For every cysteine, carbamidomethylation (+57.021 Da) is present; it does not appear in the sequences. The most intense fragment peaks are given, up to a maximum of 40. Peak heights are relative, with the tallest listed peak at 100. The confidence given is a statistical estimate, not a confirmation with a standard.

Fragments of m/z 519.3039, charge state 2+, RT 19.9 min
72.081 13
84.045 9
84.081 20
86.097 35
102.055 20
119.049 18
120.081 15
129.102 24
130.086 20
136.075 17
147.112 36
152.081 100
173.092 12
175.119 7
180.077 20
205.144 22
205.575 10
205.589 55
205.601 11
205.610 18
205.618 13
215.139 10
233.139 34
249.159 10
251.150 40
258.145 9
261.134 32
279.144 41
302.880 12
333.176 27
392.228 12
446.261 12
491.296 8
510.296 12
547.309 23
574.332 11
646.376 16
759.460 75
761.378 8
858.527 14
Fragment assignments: {"147.112": "y1", "333.176": "y3", "446.261": "y4", "547.309": "y5", "646.376": "y6", "759.460": "y7", "858.527": "y8", "180.077": "b1", "279.144": "b2", "392.228": "b3", "491.296": "b4", "129.102": "y1-H2O", "130.086": "y1-NH3", "258.145": "y2-H2O", "261.134": "b2-H2O", "574.332": "b5-H2O", "152.081": "a1", "251.150": "a2", "510.296": "prec-H2O^2", "215.139": "internal-TL", "72.081": "V immonium", "84.045": "E-H2O immonium", "84.081": "K-NH3 immonium", "86.097": "L/I immonium", "102.055": "E immonium"}
Best hit: (ac)-HVLVTLGEK
How sure: 90%
Chemical formula: C47H80N12O14; Error: +1.5 ppm; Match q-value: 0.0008; Source protein: Myosin light polypeptide 6 (Myl6, Q60605); Species: Mus musculus; Observed mass: 1036.593 Da

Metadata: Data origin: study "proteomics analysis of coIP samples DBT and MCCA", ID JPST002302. The sample was obtained from Mus musculus. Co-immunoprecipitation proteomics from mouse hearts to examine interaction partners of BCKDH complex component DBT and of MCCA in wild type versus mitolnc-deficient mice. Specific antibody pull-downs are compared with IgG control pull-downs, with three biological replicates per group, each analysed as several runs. Experimental condition: treatment: IgG control pull-down. Proteolysis: trypsin. Instrument = Q Exactive; fragmentation = HCD.